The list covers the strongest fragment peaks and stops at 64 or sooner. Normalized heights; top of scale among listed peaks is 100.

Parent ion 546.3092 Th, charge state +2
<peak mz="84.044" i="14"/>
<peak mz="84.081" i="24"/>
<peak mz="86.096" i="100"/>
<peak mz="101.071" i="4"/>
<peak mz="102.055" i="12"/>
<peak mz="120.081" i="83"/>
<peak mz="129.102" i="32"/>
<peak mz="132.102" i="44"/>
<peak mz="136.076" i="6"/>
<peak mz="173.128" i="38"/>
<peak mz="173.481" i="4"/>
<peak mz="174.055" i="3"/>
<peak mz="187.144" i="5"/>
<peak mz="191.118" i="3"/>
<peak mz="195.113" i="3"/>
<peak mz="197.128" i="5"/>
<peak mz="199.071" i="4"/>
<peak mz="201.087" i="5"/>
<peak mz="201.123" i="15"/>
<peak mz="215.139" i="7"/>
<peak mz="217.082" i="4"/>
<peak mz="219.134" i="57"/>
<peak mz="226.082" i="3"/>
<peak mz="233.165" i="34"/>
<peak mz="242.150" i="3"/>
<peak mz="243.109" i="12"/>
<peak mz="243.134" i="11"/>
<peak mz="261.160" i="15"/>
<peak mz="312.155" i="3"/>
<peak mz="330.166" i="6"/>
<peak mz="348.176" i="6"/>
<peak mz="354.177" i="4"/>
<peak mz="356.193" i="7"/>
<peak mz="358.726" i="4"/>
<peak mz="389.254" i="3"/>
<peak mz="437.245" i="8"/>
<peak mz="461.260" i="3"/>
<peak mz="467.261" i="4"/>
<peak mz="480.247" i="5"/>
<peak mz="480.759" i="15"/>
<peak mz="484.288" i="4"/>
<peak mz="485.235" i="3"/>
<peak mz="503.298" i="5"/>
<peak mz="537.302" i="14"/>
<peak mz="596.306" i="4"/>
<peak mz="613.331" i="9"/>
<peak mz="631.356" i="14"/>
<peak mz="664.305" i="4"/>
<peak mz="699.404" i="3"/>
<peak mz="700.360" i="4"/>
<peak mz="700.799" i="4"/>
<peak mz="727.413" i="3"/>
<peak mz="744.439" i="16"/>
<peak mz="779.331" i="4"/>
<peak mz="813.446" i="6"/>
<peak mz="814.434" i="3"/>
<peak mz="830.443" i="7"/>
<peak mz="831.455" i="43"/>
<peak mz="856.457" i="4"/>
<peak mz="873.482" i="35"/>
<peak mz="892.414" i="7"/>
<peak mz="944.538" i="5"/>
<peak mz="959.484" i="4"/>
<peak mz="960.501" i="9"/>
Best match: FLKNQLESL, favoured, 80% or LFNKQLESI, outside chance, 20%
Different peptides fit this precursor.
Neutral mass: 1090.604 Da
Marked peaks for the first candidate: 84.044 Imm-E-H2O; 84.081 Imm-K-NH3; 86.096 Imm-L/I; 101.071 Imm-Q; 102.055 Imm-E; 120.081 Imm-F; 132.102 y1; 199.071 internal ES-H2O; 201.123 y2-H2O; 215.139 internal LE-CO; 217.082 internal ES; 219.134 y2; 233.165 a2; 242.150 internal QL; 243.109 internal NQ; 243.134 internal LE; 261.160 b2; 330.166 y3-H2O; 348.176 y3; 356.193 internal NQL; 389.254 b3; 437.245 b7++; 461.260 y4; 480.759 b8++; 484.288 internal LKNQ; 485.235 internal NQLE; 503.298 b4; 537.302 precursor-H2O++; 631.356 b5; 727.413 b6-NH3; 744.439 b6; 813.446 y7-H2O; 814.434 y7-NH3; 831.455 y7; 856.457 b7-NH3; 873.482 b7; 944.538 y8

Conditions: The biological material was derived from Homo sapiens. Conditions of this sample: run type: fraction series; strain: SK-N-MC expressing HLA-A*02:01; material: cells; health: Ewing sarcoma; treatment: interferon gamma; dose: 100 IU/mL; time: 24 h; extract: HLA class I peptides (bb7.2 immunoprecipitation); fraction: 2. No protease step here; the peptides were measured undigested. How were the spectra acquired? On Orbitrap Fusion, using HCD.